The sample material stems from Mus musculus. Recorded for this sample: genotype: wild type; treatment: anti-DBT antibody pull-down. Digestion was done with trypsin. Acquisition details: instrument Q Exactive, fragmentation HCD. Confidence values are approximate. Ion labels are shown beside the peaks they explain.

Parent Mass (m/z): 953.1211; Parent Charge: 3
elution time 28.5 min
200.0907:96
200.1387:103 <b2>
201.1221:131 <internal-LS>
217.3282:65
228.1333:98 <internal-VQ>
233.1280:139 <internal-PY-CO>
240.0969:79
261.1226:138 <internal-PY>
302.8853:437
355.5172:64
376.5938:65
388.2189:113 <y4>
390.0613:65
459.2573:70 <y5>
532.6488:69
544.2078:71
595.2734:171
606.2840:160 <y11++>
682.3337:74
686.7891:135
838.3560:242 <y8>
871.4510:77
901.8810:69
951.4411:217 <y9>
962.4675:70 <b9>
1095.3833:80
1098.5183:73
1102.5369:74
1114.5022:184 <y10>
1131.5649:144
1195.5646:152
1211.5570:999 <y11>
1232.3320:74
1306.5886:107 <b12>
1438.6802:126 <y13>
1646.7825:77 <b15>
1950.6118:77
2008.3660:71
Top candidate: AKC(+57.02)ELSSSVQTDINLPYLTM(+31.99)DASGPK
Match probability: 40%
Close rivals: -